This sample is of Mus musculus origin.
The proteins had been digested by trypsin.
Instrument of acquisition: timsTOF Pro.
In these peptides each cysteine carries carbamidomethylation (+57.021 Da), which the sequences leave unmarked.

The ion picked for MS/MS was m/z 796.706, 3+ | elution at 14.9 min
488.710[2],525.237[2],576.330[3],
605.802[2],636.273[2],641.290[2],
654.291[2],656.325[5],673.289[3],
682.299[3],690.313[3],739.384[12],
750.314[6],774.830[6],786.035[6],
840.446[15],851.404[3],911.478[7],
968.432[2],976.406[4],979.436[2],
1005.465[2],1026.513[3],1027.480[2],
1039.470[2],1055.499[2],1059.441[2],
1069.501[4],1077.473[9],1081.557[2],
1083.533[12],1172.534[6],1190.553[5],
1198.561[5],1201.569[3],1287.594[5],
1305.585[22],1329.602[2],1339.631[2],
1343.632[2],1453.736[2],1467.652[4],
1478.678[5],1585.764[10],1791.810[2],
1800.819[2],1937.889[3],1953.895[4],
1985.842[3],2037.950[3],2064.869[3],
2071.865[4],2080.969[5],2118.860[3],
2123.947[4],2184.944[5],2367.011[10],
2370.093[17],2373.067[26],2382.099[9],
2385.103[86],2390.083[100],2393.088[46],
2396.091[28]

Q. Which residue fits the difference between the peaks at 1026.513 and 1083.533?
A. Between the peaks lies a gap of 57.020, matching glycine (G), for which the residue mass is 57.021.

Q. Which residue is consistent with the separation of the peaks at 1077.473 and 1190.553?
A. Observed difference: 113.080. Matching residue: leucine or isoleucine (L/I). Residue mass: 113.084.

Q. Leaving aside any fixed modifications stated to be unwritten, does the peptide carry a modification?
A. Yes - deamidation on N11.

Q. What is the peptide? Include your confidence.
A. SYNDRNPETLN[+0.9840]GDATYSSLAAK (99%)

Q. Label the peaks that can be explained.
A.
mz,ion
576.330,y6+
840.446,y8+
911.478,y9+
1026.513,y10+
1083.533,y11+
1198.561,y12+
656.325,y13++
1069.501,y20++
636.273,b5+
750.314,b6+
976.406,b8+
488.710,b8++
1077.473,b9+
1190.553,b10+
1305.585,b11+
774.830,b14++
1059.441,b9-H2O+
1172.534,b10-H2O+
673.289,b12-NH3++

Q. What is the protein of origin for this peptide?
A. Sorbin and SH3 domain-containing protein 2 (Sorbs2, Q3UTJ2), residues 47 to 68.